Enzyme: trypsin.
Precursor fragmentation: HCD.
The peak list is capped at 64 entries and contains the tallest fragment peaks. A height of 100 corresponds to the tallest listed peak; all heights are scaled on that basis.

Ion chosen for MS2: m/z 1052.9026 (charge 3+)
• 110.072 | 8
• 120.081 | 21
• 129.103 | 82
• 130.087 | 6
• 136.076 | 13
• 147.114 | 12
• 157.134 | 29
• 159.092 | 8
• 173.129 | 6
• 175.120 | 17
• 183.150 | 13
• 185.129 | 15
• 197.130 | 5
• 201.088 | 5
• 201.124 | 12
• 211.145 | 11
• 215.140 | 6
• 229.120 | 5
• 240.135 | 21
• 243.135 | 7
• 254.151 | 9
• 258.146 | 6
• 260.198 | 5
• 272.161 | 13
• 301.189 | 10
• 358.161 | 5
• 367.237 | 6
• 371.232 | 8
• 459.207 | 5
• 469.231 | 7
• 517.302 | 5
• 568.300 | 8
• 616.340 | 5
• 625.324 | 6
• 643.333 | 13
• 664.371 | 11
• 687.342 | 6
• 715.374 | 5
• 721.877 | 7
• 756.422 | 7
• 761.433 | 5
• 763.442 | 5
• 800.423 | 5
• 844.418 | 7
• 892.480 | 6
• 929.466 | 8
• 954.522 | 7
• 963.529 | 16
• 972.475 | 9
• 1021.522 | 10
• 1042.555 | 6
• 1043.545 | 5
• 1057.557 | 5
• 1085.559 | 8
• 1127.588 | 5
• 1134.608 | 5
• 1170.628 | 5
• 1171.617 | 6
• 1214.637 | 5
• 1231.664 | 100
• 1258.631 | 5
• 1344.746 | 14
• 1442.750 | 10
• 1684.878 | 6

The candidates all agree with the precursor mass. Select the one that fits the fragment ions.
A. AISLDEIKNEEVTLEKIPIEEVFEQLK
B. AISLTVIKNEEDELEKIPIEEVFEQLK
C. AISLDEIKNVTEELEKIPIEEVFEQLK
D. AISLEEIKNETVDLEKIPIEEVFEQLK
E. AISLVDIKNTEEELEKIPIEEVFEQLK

AISLEEIKNETVDLEKIPIEEVFEQLK, listed as D. Looking at matched b and y ions, we get 17 for A, 17 for B, 17 for C, 20 for D and 17 for E.

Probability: 99%
Fragment assignments: immonium F = 120.081 | y1-H2O = 129.103 | y1-NH3 = 130.087 | y1 = 147.114 | a2 = 157.134 | int. IS-CO = 173.129 | int. IP-CO = 183.150 | b2 = 185.129 | int. IS = 201.124 | int. IP = 211.145 | int. LE-CO = 215.140 | int. DL = 229.120 | int. EK-H2O = 240.135 | int. LE = 243.135 | b3-H2O = 254.151 | int. EK = 258.146 | y2 = 260.198 | b3 = 272.161 | int. DLE = 358.161 | b4-H2O = 367.237 | y3-NH3 = 371.232 | int. PIEE = 469.231 | y4 = 517.302 | int. PIEEV = 568.300 | y10++ = 616.340 | b6-H2O = 625.324 | b6 = 643.333 | y5 = 664.371 | int. PIEEVF = 715.374 | b13++ = 721.877 | b7 = 756.422 | y6 = 763.442 | y7 = 892.480 | b17-H2O++ = 954.522 | b17++ = 963.529 | y8 = 1021.522 | b10 = 1127.588 | y9 = 1134.608 | y10-NH3 = 1214.637 | y10 = 1231.664 | y11 = 1344.746 | b13 = 1442.750 | b15 = 1684.878